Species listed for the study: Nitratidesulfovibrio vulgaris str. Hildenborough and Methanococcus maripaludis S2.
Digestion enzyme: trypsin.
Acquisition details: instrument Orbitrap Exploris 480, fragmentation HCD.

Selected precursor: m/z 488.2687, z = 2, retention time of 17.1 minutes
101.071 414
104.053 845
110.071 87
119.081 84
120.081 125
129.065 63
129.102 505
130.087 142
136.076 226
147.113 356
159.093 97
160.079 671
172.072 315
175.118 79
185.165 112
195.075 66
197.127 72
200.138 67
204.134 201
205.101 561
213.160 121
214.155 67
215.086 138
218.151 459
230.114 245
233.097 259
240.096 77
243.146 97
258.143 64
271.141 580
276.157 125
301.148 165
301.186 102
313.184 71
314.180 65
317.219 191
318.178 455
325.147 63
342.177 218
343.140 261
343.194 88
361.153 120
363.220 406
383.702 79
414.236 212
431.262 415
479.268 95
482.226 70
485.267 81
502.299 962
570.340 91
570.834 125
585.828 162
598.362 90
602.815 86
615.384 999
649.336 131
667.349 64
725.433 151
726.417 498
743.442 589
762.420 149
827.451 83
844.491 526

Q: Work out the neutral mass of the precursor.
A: It is 974.523 Da, since (m/z − 1.00728) × 2 gives that value.

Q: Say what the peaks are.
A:
147.113,y1+ +K
204.134,y2+ +G
318.178,y3+ +N
431.262,y4+ +L
502.299,y5+ +A
615.384,y6+ +L
743.442,y7+ +Q
844.491,y8+ +T
233.097,b2+ +MT
361.153,b3+ +Q
129.102,y1-H2O+
130.087,y1-NH3+
301.148,y3-NH3+
414.236,y4-NH3+
598.362,y6-NH3+
726.417,y7-NH3+
215.086,b2-H2O+
343.140,b3-H2O+
205.101,a2+
479.268,prec-H2O++
172.072,NG internal
230.114,TQ internal
101.071,Imm-Q
104.053,Imm-M

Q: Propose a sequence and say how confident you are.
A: MTQLALNGK
Est. probability: 0.99
Lower-ranked matches: none found

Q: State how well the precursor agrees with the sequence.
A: The calculated m/z is 488.2682, so the error is +1.0 ppm.

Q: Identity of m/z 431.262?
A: m/z 431.262 is due to y4+, that is, the last 4 residues (LNGK), charge 1+.

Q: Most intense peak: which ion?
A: Assignment for m/z 615.384: y6+, i.e. the last 6 residues (LALNGK), charge 1+.

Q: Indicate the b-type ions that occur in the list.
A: b2 and b3.